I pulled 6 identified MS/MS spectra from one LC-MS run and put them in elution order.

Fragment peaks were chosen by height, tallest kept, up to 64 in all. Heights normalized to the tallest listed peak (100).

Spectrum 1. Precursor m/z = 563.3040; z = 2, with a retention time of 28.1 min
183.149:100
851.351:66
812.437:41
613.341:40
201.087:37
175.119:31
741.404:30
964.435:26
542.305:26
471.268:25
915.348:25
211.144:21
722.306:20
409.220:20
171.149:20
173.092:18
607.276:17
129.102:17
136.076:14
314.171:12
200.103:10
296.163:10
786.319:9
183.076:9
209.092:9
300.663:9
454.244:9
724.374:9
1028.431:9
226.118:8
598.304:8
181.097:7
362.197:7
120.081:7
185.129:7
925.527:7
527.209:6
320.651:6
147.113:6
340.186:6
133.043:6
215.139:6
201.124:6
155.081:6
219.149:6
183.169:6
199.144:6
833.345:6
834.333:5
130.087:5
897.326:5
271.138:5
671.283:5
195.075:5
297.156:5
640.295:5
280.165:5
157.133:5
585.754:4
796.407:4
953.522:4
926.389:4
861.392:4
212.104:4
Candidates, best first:
1. EAIAQAAPQAR (prob. 99%)
Molecular formula: C47H80N16O16
Peaks accounted for: y1 = 175.119 | y4 = 471.268 | y5 = 542.305 | y6 = 613.341 | y7 = 741.404 | y8 = 812.437 | y9 = 925.527 | b2 = 201.087 | b3 = 314.171 | y4-NH3 = 454.244 | y7-NH3 = 724.374 | b2-H2O = 183.076 | b3-H2O = 296.163 | a2 = 173.092 | internal-AQA = 271.138 | internal-APQ = 297.156

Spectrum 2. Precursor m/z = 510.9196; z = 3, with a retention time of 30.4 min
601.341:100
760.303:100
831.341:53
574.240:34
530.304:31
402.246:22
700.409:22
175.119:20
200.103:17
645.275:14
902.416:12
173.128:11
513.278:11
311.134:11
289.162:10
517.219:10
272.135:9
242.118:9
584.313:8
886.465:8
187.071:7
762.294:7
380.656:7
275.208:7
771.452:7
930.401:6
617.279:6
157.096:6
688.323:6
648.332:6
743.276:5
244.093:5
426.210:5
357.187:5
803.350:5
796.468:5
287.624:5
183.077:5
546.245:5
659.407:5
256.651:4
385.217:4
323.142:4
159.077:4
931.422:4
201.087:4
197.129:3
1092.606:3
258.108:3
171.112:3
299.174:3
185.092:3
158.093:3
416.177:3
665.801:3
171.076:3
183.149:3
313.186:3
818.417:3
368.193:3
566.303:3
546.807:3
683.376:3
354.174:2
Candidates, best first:
1. REAC(cam)GADAVAQINR (prob. 99%)
Molecular formula: C60H103N23O22S
Peaks accounted for: y1 = 175.119 | y2 = 289.162 | y3 = 402.246 | y4 = 530.304 | y5 = 601.341 | y6 = 700.409 | y7 = 771.452 | y8 = 886.465 | b3 = 357.187 | b4 = 517.219 | b5 = 574.240 | b5^2 = 287.624 | b6 = 645.275 | b6^2 = 323.142 | b7 = 760.303 | b7^2 = 380.656 | b8 = 831.341 | b8^2 = 416.177 | b9 = 930.401 | y1-NH3 = 158.093 | y2-NH3 = 272.135 | y3-NH3 = 385.217 | y4-NH3 = 513.278 | y5-NH3 = 584.313 | y6-NH3 = 683.376 | b7-NH3 = 743.276 | a5 = 546.245 | a6 = 617.279 | a8 = 803.350 | a9 = 902.416 | internal-AD-CO = 159.077 | internal-AV = 171.112 | internal-EA-H2O = 183.077 | internal-AD = 187.071 | internal-AQ = 200.103 | internal-EA = 201.087 | internal-GAD = 244.093 | internal-ADA = 258.108 | internal-VAQ = 299.174 | internal-AQI = 313.186

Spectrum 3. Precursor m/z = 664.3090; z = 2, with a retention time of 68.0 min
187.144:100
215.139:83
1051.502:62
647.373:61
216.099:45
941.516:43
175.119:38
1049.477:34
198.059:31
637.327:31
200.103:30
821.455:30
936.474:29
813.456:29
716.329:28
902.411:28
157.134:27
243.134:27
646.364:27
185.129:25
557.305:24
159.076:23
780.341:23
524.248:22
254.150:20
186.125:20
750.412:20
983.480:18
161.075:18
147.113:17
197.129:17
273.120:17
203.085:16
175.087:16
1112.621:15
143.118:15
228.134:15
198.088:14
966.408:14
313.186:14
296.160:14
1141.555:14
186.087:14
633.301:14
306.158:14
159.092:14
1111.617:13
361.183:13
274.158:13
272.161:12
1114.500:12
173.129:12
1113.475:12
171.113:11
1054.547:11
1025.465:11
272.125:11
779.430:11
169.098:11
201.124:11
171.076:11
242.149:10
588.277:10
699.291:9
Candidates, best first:
1. TIFWQM(ox)DQSR (prob. 90%)
Molecular formula: C58H86N16O18S
Peaks accounted for: y1 = 175.119 | y7 = 966.408 | y8 = 1113.475 | b2 = 215.139 | y5-CH4SO = 588.277 | y6-CH4SO = 716.329 | y7-CH4SO = 902.411 | y8-CH4SO = 1049.477 | b2-H2O = 197.129 | a2 = 187.144 | imm. W = 159.092

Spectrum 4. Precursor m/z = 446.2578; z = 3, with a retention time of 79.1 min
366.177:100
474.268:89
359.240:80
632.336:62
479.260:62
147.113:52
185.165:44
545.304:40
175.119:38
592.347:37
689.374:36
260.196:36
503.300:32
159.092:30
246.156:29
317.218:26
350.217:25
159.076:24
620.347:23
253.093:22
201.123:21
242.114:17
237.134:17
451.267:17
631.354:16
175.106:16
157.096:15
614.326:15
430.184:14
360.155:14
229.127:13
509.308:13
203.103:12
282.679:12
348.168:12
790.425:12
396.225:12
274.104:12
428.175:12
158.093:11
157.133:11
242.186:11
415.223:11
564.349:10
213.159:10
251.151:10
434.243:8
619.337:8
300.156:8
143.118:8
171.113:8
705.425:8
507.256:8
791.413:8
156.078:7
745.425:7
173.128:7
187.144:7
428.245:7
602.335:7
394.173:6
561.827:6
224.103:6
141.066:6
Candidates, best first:
1. IDHILLSADLAR (prob. 99%)
Molecular formula: C59H101N17O18
Peaks accounted for: y1 = 175.119 | y2 = 246.156 | y3 = 359.240 | y4 = 474.268 | y5 = 545.304 | y6 = 632.336 | y7 = 745.425 | b3 = 366.177 | b4 = 479.260 | b5 = 592.347 | b6 = 705.425 | y1-NH3 = 158.093 | y2-NH3 = 229.127 | y6-H2O = 614.326 | b3-H2O = 348.168 | a2 = 201.123 | a4 = 451.267 | a5 = 564.349 | internal-SA-H2O = 141.066 | internal-SA = 159.076 | internal-HI = 251.151 | internal-DH = 253.093 | internal-SAD = 274.104 | internal-ADL = 300.156

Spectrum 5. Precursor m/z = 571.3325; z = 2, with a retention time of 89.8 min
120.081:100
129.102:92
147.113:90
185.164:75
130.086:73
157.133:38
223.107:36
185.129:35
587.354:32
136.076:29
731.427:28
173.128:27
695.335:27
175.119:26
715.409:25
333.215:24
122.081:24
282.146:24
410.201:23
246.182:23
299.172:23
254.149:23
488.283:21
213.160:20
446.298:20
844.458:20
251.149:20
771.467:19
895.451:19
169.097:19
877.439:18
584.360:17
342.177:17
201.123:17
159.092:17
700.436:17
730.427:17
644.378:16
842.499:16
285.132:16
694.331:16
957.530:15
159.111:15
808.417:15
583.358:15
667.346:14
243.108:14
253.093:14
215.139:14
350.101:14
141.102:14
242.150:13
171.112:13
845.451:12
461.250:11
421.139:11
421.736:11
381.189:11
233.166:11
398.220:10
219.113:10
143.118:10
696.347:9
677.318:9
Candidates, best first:
1. ALLEAGIDLAR (prob. 90%)
Molecular formula: C50H88N14O16
Peaks accounted for: y1 = 175.119 | y5 = 587.354 | y6 = 644.378 | y7 = 715.409 | y8 = 844.458 | y9 = 957.530 | b2 = 185.129 | a2 = 157.133

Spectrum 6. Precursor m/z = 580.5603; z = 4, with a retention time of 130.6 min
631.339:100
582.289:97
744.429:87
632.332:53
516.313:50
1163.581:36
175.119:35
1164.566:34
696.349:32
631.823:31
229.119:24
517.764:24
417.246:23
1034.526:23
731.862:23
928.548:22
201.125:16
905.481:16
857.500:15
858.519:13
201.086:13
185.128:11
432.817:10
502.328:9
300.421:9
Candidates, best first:
1. KLAPHAESAEEVEALLDVLER (prob. 99%)
Molecular formula: C101H167N27O35
Peaks accounted for: y1 = 175.119 | y3 = 417.246 | y4 = 516.313 | y5 = 631.339 | y6 = 744.429 | y7 = 857.500 | y8 = 928.548 | b9 = 905.481 | b10 = 1034.526 | b10^2 = 517.764 | b11 = 1163.581 | b11^2 = 582.289 | b12^2 = 631.823 | b13^2 = 696.349 | b14^2 = 731.862 | internal-LA = 185.128 | internal-AE = 201.086 | internal-EV-CO = 201.125 | internal-EV = 229.119

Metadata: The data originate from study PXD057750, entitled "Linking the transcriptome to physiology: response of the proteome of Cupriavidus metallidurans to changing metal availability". Material from Cupriavidus metallidurans CH34 was analysed. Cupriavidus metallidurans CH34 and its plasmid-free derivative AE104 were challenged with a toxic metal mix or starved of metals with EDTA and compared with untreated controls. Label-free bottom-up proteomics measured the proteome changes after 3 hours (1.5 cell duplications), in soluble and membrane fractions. Experimental condition: medium: Tris-buffered mineral salt medium with sodium gluconate. Cleaved with trypsin. Spectra from Orbitrap Exploris 480, fragmentation method HCD.